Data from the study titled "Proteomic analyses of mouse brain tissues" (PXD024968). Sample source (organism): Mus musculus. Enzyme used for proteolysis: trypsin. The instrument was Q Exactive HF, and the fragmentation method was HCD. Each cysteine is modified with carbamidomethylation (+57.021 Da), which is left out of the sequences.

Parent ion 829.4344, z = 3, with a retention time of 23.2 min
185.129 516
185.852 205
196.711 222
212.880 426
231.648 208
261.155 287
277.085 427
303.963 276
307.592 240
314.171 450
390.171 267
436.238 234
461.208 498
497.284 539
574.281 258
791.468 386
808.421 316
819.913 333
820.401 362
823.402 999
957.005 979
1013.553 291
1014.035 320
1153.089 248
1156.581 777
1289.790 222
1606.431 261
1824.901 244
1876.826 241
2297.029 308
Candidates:
* AIEM[Oxidation]LGGELGSKKPVHPNDHVNK, 90%
Modifications: oxidation on M4
Explained intensity: 55%
Cleavages seen: 8 of 22
Protein match: Fumarate hydratase, mitochondrial (Fh, P97807)
Location: 158-180
Precursor neutral mass: 2485.281 Da
Order taken from the database: A1-I2, G6-K13, P14-H16, P17-D19, H20-V21, N22-K23
Ions assigned:
ion	m/z
y7	823.402
y18++	957.005
y10	1156.581
y4	497.284
b2	185.129
b4	461.208
b3	314.171
int. EM[Oxidation]	277.085
y19++	1013.553
y2	261.155
int. IEM[Oxidation]	390.171
b5	574.281